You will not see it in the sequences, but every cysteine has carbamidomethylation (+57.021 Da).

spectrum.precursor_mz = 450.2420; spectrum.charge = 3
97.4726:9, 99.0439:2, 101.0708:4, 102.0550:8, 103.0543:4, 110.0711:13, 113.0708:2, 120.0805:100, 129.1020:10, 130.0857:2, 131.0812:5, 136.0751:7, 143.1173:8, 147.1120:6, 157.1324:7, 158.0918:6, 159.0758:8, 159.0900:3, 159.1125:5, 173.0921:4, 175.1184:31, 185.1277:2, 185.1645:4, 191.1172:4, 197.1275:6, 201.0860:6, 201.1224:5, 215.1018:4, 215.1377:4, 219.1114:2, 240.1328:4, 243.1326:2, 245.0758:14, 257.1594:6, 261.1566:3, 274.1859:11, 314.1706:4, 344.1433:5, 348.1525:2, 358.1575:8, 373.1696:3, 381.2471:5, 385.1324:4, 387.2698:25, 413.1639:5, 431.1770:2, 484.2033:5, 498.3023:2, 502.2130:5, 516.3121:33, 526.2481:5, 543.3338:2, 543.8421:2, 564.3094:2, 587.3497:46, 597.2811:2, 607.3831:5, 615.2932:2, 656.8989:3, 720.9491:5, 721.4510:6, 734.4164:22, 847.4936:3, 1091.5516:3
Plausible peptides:
* ASVDELFAEIVR (0.99)
Modifications: none; Elemental formula: C60H97N15O20; Theoretical neutral mass: 1347.7034 Da; Mass error: +0.5 ppm; Matched intensity: 73%; Backbone bonds with an ion: 9 of 11; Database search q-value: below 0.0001; Organism: Mus musculus; Order taken from the database: A1-S2, V3-D4
Identified fragments:
imm(E) 102.0550
imm(F) 120.0805
a2 131.0812
y1-17 158.0918
b2 159.0758
int AE-28 173.0921
y1 175.1184
int FA-28 191.1172
int AE 201.0860
int VD 215.1018
int EL-28 215.1377
int FA 219.1114
b3-18 240.1328
int EL 243.1326
int DE 245.0758
y2-17 257.1594
int LF 261.1566
y2 274.1859
int AEI 314.1706
int VDE 344.1433
int FAE 348.1525
int DEL 358.1575
b4 373.1696
y3 387.2698
int SVDE 431.1770
b5-18 484.2033
y4-18 498.3023
b5 502.2130
y4 516.3121
y5 587.3497
b6-18 597.2811
b6 615.2932
y6 734.4164
y7 847.4936

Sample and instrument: The analysed material came from Mus musculus. Recorded for this sample: genotype: wild type. Protease for the digest: trypsin. Note that the data were acquired on Q Exactive Plus with HCD fragmentation.